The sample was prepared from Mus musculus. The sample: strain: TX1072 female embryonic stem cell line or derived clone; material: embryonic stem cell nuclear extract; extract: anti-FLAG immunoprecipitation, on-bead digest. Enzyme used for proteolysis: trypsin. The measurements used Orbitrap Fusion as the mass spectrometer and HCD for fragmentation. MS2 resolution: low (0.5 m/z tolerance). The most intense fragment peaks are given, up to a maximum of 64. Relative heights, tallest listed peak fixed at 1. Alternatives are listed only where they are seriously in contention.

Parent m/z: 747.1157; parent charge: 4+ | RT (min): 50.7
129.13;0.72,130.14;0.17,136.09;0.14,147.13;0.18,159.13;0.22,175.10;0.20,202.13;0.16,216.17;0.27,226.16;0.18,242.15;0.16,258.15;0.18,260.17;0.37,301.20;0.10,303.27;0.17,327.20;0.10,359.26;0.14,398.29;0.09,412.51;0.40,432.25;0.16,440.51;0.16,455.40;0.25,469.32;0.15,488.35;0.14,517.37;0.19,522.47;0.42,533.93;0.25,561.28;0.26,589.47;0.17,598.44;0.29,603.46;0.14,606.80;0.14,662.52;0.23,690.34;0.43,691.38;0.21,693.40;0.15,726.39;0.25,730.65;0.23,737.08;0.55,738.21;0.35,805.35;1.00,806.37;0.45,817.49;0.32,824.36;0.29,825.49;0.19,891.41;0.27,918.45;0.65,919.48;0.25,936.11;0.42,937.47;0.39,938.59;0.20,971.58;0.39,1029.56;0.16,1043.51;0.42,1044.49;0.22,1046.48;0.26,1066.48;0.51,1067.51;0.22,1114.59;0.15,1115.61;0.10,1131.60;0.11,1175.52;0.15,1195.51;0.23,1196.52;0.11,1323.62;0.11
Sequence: VSKPKWPPEDDVC[+31.9898]KTEAPEDVDLDLK - very low, 30%
Measured neutral mass: 2984.434 Da
Marked peaks: 129.13 y1-H2O; 147.13 y1; 159.13 imm. W; 242.15 y2-H2O; 260.17 y2; 412.51 b7²⁺; 488.35 y4; 522.47 y9²⁺; 603.46 y5; 690.34 b12²⁺; 726.39 b6; 737.08 y13²⁺; 817.49 y7; 891.41 y23³⁺; 1043.51 y9; 1044.49 y9+i; 1114.59 y10; 1115.61 y10+i